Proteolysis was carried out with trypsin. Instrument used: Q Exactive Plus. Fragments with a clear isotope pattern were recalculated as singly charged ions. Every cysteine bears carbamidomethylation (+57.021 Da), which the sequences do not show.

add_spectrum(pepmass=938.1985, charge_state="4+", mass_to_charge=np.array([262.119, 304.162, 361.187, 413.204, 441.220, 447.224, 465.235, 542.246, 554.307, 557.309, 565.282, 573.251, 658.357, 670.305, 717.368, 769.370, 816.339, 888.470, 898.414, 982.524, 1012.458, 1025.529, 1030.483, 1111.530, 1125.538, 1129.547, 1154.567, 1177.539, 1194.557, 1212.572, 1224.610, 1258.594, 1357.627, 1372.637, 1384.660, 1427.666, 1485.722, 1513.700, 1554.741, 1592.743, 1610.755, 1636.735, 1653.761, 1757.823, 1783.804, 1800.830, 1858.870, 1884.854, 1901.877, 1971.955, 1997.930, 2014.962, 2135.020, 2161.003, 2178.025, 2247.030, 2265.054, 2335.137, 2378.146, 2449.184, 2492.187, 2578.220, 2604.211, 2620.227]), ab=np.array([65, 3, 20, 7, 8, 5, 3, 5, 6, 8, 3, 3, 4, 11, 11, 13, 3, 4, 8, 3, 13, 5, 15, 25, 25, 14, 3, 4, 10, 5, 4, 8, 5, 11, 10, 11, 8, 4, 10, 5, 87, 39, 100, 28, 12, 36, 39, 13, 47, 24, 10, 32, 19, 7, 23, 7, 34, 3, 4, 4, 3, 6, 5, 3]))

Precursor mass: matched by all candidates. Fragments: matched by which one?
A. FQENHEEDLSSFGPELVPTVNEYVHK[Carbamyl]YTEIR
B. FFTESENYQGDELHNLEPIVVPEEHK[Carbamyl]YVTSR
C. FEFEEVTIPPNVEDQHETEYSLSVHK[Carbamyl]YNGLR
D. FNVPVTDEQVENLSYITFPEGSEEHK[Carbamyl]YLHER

The peptide is FNVPVTDEQVENLSYITFPEGSEEHK[Carbamyl]YLHER (D). Matched ions (b and y): 0 for A, 0 for B, 0 for C and 25 for D.

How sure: 90%
Fragment assignments:
- y13, 1653.761
- b2, 262.119
- y15, 1901.877
- y13-17, 1636.735
- y14, 1800.830
- y18, 2265.054
- y16, 2014.962
- y17, 2178.025
- b3, 361.187
- b9, 1030.483
- b10, 1129.547
- y15-17, 1884.854
- y14-17, 1783.804
- PVTDEQ internal, 670.305
- b12, 1372.637
- y11, 1427.666
- y5, 717.368
- y16-17, 1997.930
- b14-18, 1554.741
- y3, 441.220
- b5, 557.309
- b11, 1258.594
- b13, 1485.722
- y18-18, 2247.030
- y17-17, 2161.003
- PVTD internal, 413.204
- b23-18, 2578.220
- y4, 554.307
- y7, 1025.529
- PVTDE internal, 542.246
- y21-17, 2604.211
- y19, 2378.146
- b6, 658.357
- y6, 888.470
- y8, 1154.567
- y20, 2492.187
- SYIT internal, 465.235
- y2, 304.162